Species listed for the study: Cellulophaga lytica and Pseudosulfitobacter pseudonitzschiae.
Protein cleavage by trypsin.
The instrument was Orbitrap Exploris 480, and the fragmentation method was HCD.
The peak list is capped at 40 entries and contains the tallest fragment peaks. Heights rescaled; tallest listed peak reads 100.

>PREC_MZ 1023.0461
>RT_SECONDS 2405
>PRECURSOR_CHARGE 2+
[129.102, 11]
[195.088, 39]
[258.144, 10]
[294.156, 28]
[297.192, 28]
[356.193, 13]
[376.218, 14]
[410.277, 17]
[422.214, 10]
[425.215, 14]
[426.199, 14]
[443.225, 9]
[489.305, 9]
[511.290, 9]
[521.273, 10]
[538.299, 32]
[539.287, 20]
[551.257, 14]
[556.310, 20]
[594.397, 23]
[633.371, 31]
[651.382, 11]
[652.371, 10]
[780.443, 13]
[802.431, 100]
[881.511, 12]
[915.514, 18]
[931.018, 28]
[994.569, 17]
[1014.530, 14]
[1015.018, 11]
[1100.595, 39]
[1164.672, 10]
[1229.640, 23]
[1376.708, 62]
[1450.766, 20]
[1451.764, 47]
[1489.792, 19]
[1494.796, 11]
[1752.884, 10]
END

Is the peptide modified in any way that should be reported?
No modifications to list.

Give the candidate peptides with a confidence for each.
SIGANLIFEGQIPSELTQK
Confidence: highly likely, 90%
Competing matches: none

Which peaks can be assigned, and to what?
{"802.43": "y(7)", "1376.71": "y(12)", "1100.60": "y(10)", "538.30": "b(6)-18", "1229.64": "y(11)", "539.29": "b(6)-17", "556.31": "b(6)", "1489.79": "y(13)", "915.51": "y(8)", "376.22": "y(3)", "425.22": "b(5)-18", "1014.53": "parent-17^2+", "426.20": "b(5)-17", "356.19": "int IGAN", "129.10": "y(1)-18", "651.38": "b(7)-18", "258.14": "b(3)", "652.37": "b(7)-17", "443.23": "b(5)", "489.31": "y(4)"}

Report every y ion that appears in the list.
y3, y4, y7, y8, y10, y11, y12 and y13.

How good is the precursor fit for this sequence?
Computed m/z 1023.0493, giving -3.1 ppm error.

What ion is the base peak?
m/z 802.431 is assigned as y(7), that is, the last 7 residues (PSELTQK), charge 1+.

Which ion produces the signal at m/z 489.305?
The ion y(4) gives the peak at m/z 489.305; it corresponds to the last 4 residues (LTQK), charge 1+.